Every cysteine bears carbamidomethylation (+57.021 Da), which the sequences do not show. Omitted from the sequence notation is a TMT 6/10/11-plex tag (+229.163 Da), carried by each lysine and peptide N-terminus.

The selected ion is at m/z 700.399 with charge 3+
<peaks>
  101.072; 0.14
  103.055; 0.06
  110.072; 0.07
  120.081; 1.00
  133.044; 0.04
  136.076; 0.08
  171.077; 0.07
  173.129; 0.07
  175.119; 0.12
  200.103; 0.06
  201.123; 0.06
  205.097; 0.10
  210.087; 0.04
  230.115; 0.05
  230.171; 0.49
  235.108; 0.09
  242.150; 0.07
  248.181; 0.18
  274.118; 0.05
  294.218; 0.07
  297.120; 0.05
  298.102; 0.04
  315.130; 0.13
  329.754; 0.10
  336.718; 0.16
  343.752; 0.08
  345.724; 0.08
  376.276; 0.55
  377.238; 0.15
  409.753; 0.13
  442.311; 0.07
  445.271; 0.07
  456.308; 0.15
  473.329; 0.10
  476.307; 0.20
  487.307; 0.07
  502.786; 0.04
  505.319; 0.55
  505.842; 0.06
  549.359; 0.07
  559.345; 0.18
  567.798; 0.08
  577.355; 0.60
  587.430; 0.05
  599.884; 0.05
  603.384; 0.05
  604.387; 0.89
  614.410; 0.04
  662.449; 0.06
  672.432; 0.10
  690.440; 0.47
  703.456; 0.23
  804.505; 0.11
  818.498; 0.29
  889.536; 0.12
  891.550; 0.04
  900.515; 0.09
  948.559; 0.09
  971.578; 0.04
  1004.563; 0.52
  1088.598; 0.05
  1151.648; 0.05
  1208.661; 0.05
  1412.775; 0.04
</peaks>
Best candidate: FVTIQADFGSTVVEK
Confidence in the match: very high
Lower-ranked matches: none close
Molecular formula: C91[13C]8H157N19[15N]2O28 | Calculated mass: 2098.1716 Da | Intensity explained: 74% | Cleavages seen: 14 of 14 | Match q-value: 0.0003 | Protein match: Complement C3 (C3, A0ABI8ASK7) | Residues: 105-119 | Taxon: Felis catus | Measured neutral mass: 2098.175 Da | Stretches of unproven order: none
Peak assignments: 101.072 [Imm-Q] | 120.081 [Imm-F] | 173.129 [internal VT-28] | 200.103 [internal QA] | 201.123 [internal VT] | 205.097 [internal FG] | 230.171 [tag ion] | 242.150 [internal IQ] | 315.130 [internal QAD] | 376.276 [y1] | 377.238 [b1] | 476.307 [b2] | 487.307 [y2-18] | 505.319 [y2] | 549.359 [a3] | 559.345 [b3-18] | 577.355 [b3] | 604.387 [y3] | 662.449 [a4] | 672.432 [b4-18] | 690.440 [b4] | 703.456 [y4] | 804.505 [y5] | 818.498 [b5] | 889.536 [b6] | 948.559 [y7] | 1004.563 [b7] | 1208.661 [b9]

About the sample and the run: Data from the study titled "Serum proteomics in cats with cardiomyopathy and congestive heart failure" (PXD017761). Origin (species): Felis catus. Proteolysis was carried out with trypsin. Spectra were acquired on Q Exactive.